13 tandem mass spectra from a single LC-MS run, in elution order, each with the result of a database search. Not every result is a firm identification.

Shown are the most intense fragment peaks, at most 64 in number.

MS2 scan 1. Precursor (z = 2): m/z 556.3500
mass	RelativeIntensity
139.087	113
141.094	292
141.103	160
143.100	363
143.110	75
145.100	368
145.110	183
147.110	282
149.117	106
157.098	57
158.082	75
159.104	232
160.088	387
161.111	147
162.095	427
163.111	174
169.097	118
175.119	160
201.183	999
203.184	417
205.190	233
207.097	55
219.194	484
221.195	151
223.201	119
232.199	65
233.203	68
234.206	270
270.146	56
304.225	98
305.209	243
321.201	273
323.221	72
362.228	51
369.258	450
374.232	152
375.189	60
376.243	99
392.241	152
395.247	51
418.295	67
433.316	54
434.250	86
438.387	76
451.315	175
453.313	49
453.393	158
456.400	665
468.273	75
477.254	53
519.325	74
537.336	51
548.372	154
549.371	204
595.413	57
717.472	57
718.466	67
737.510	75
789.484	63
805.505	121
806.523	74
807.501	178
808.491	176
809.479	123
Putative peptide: no peptide assigned

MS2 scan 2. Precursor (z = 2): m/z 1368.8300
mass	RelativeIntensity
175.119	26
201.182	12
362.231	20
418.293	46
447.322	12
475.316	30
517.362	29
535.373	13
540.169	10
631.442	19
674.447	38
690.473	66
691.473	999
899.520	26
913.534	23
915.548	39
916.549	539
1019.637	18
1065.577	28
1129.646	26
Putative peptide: no confident match

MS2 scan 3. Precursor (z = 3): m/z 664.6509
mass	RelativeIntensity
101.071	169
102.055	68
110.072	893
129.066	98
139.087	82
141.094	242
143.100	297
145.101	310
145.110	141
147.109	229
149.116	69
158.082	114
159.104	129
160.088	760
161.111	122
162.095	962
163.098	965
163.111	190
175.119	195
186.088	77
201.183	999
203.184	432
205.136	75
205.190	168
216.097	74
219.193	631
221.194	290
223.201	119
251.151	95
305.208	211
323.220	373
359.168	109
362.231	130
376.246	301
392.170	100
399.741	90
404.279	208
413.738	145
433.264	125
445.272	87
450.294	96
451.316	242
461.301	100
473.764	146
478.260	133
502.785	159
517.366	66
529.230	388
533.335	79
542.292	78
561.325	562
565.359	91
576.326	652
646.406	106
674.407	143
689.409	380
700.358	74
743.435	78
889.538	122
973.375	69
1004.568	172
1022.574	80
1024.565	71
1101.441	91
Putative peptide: unknown

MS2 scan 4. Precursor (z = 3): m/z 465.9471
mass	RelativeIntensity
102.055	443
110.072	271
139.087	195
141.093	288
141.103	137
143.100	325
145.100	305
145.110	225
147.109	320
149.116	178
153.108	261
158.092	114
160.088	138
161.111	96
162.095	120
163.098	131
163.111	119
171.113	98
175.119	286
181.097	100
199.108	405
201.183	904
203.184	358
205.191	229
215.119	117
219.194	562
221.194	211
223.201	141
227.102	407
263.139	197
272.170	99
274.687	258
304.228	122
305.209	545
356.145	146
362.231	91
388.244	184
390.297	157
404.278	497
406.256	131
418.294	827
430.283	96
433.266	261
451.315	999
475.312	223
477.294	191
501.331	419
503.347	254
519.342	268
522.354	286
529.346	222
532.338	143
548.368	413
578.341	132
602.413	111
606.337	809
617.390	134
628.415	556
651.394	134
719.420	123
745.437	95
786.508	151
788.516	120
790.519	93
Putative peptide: [+304.2054]-ITPEEAK[+304.2054] (leaning, 70%) or [+304.2054]-TAEIEPK[+304.2054] (doubtful, 10%)
Peak identities (top candidate):
- 451.32: y(1)
- 522.35: y(2)
- 651.39: y(3)
- 418.29: b(1)
- 519.34: b(2)
- 745.44: b(4)
- 501.33: b(2)-H2O
- 390.30: a(1)
- 102.06: immonium E
- 305.21: intact tag

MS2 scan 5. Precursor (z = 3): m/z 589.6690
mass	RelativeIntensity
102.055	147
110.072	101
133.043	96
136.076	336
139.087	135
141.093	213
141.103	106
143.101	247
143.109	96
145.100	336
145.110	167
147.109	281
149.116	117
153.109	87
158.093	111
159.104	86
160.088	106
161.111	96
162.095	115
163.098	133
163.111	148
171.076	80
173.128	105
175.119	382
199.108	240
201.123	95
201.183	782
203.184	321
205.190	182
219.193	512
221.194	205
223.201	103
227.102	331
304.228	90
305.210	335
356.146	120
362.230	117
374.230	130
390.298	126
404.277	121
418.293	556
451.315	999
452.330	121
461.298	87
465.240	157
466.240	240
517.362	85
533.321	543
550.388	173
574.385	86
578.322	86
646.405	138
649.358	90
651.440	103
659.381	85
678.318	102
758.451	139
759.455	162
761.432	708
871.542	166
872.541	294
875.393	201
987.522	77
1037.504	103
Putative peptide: [+304.2054]-IDIDPEETVK[+304.2054] (fairly confident, 95%)
Peak identities:
- 451.32: y(1)
- 550.39: y(2)
- 651.44: y(3)
- 418.29: b(1)
- 533.32: b(2)
- 646.41: b(3)
- 761.43: b(4)
- 987.52: b(6)
- 390.30: a(1)
- 356.15: int. PEE
- 102.06: immonium E
- 305.21: intact tag

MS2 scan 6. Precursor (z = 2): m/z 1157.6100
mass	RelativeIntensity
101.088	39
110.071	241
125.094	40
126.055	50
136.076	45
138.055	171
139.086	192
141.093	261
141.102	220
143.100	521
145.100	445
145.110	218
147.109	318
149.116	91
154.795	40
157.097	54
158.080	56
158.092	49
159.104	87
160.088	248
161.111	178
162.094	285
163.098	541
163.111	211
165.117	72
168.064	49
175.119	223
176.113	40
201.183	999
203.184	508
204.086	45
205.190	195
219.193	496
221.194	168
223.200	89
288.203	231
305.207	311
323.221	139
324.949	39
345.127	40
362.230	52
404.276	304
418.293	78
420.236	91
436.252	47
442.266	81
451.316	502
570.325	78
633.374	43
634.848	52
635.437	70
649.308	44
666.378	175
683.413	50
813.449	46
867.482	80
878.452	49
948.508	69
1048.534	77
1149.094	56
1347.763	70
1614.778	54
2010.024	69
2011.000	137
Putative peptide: no confident match

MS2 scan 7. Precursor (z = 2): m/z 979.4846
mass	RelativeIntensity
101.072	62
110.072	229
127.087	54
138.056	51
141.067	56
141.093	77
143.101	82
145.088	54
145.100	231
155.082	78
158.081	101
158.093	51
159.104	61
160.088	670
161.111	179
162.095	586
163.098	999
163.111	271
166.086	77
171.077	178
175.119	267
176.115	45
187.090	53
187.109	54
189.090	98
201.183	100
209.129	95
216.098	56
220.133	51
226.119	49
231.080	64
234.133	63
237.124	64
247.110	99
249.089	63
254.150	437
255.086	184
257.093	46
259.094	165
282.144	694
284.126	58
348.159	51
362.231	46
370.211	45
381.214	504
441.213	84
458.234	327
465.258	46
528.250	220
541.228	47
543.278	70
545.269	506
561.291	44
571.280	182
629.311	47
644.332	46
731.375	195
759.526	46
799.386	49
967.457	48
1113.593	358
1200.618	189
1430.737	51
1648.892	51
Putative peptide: no reliable match

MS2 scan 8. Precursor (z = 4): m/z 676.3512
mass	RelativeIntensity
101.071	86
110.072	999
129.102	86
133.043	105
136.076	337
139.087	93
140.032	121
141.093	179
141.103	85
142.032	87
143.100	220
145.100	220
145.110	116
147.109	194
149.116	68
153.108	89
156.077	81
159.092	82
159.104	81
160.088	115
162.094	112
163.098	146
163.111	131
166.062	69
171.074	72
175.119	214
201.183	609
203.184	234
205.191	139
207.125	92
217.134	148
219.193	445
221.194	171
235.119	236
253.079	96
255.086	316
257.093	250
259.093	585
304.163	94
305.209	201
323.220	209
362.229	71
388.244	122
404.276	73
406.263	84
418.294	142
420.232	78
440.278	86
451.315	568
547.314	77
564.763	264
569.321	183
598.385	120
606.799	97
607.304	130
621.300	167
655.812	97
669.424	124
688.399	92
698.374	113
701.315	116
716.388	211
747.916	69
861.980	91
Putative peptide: unknown

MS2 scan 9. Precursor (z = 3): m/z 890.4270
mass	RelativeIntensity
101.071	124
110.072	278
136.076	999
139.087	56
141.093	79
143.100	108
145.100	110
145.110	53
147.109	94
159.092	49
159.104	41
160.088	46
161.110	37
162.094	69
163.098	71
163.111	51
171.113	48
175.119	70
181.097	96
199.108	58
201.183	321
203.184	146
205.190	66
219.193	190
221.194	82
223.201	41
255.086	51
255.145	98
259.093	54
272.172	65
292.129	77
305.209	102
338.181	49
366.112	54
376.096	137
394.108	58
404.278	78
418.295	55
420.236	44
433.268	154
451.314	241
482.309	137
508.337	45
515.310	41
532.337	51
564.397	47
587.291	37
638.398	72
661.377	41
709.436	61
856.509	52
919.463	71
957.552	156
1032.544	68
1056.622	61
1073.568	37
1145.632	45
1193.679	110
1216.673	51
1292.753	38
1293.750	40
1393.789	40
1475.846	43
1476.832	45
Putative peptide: not identified

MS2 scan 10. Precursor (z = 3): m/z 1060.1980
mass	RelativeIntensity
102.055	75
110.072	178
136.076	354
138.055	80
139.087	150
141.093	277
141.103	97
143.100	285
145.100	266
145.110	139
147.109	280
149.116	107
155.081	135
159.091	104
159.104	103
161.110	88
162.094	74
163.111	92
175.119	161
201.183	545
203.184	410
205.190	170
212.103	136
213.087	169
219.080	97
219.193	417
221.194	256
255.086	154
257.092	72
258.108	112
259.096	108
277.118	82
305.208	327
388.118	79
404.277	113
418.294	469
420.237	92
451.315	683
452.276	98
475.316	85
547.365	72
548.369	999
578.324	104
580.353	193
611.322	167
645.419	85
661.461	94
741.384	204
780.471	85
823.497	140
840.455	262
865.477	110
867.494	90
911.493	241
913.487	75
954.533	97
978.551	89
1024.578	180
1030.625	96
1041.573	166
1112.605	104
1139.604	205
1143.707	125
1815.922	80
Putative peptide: not identified

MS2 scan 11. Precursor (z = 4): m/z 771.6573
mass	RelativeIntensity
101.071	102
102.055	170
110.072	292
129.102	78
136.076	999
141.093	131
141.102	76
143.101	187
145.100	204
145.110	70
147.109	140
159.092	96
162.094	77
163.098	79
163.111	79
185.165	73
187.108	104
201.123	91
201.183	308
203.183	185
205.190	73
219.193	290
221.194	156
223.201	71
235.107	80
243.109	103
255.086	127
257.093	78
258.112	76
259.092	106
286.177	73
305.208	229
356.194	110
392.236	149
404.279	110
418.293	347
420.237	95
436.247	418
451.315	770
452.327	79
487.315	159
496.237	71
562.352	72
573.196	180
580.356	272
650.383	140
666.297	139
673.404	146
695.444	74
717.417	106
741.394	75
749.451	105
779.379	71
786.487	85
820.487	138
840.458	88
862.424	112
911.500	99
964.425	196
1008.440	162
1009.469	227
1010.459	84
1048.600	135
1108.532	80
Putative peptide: [+304.2054]-DMDLTEVITGTLWNLSSHDSIK[+304.2054] (fairly confident, 85%)
Peak identities:
- 451.32: y(1)
- 420.24: b(1)
- 666.30: b(3)
- 779.38: b(4)
- 1009.47: b(6)
- 1108.53: b(7)
- 862.42: b(5)-H2O
- 392.24: a(1)
- 110.07: immonium H
- 159.09: immonium W
- 305.21: intact tag

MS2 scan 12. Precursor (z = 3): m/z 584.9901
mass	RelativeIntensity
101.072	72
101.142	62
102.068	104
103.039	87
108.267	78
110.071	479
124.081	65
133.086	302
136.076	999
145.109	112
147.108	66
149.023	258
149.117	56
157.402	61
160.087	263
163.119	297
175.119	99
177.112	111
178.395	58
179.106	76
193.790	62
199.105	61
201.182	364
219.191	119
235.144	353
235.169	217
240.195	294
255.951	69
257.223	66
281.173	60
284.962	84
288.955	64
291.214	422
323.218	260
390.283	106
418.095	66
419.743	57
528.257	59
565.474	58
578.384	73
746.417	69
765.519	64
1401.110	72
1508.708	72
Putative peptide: none found

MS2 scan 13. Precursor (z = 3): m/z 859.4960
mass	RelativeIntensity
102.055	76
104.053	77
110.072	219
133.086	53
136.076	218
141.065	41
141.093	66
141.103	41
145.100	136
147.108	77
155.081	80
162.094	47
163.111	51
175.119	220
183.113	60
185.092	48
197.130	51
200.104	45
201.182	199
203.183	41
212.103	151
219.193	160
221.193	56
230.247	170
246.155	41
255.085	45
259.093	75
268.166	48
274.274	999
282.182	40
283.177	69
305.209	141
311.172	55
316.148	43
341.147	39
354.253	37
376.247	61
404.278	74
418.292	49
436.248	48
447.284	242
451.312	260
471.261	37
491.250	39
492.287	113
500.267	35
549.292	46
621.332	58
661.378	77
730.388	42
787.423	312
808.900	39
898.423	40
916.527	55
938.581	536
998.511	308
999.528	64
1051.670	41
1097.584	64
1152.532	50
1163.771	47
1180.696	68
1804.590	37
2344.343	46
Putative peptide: [+304.2054]-AAPENPGGVLSVELPGLLAQLAR (fairly confident, 90%)
Peak identities:
- 175.12: y(1)
- 246.16: y(2)
- 938.58: y(9)
- 1051.67: y(10)
- 1180.70: y(11)
- 376.25: b(1)
- 447.28: b(2)
- 787.42: b(5)
- 998.51: b(8)
- 1097.58: b(9)
- 212.10: int. PGG
- 268.17: int. LPG
- 311.17: int. PGGV
- 316.15: int. SVE
- 102.06: immonium E
- 305.21: intact tag

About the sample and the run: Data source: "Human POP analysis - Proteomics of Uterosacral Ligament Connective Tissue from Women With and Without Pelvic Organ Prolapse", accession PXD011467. Source organism: Homo sapiens. Conditions of this sample: material: uterosacral ligament connective tissue. Protein cleavage by trypsin. For these measurements the instrument was Q Exactive.